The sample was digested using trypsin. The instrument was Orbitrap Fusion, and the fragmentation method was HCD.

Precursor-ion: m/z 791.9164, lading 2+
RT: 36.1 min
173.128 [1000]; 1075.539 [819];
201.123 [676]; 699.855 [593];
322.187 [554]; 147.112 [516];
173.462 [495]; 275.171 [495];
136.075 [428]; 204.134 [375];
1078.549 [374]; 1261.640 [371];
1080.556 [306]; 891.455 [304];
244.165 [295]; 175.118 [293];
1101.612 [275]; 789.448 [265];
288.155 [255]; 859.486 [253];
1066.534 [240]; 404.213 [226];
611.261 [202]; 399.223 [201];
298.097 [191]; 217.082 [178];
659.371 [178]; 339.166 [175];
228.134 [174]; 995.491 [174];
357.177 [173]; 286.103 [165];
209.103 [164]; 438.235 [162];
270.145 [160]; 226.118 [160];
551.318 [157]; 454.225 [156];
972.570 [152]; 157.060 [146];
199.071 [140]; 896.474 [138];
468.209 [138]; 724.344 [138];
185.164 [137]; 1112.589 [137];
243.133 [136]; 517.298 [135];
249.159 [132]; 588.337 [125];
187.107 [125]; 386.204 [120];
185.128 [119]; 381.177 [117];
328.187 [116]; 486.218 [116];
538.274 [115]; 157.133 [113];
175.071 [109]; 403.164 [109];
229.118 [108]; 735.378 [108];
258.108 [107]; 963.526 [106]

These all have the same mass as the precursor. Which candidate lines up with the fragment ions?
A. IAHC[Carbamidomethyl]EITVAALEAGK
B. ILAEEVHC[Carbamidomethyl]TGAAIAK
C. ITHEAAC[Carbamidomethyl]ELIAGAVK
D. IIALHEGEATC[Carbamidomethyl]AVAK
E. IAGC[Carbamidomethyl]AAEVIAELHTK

A

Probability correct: 99%
Fragment annotation: {"y_1": 147.112, "a_2": 157.133, "b_2": 185.128, "y_2-NH3": 187.107, "y_2": 204.134, "internal-EAG": 258.108, "y_3": 275.171, "b_3": 322.187, "y_4-H2O": 386.204, "internal-C[Carbamidomethyl]EI": 403.164, "y_4": 404.213, "y_5": 517.298, "y_6": 588.337, "b_5": 611.261, "y_7": 659.371, "y_13++": 699.855, "b_6": 724.344, "y_14++": 735.378, "y_9": 859.486, "y_10": 972.570, "b_9": 995.491, "b_10": 1066.534, "y_11": 1101.612, "y_12": 1261.640}